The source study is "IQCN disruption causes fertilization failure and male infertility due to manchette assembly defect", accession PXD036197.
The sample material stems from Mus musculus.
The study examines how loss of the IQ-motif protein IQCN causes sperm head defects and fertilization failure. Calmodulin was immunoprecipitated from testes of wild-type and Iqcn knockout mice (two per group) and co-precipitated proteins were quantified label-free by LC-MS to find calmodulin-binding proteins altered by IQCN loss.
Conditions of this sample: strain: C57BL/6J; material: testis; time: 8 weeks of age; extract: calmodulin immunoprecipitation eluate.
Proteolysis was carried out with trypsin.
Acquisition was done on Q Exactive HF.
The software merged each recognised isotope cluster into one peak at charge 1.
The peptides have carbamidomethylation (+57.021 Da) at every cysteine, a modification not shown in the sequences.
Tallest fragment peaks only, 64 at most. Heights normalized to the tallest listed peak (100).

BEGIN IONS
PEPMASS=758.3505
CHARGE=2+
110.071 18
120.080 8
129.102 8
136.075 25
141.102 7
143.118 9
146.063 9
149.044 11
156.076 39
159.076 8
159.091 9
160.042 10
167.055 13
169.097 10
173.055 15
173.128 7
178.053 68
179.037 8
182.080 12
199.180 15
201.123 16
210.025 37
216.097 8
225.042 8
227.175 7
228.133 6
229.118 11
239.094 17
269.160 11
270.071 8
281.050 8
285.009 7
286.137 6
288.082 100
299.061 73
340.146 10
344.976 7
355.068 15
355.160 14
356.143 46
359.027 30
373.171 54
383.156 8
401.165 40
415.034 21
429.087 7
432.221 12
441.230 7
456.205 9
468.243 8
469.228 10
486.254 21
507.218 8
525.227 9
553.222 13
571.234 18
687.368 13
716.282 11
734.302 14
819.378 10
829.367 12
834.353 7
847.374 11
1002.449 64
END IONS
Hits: {"GDDLLPAGTEDYIH": "high"}
Modified residues: none
Formula: C66H98N16O25
Theoretical neutral mass: 1514.6889 Da
Matched intensity: 37%
Cleavages seen: 8 of 13
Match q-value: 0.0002
Measured neutral mass: 1514.686 Da
Specificity: one end was not made by the enzyme
Ion assignments:
110.071	imm(H)
136.075	imm(Y)
156.076	y1
173.055	b2
269.160	y2
270.071	b3-H2O
288.082	b3
373.171	a4
383.156	b4-H2O
401.165	b4
432.221	y3
456.205	int. PAGTE
571.234	int. PAGTED
834.353	y7
1002.449	y9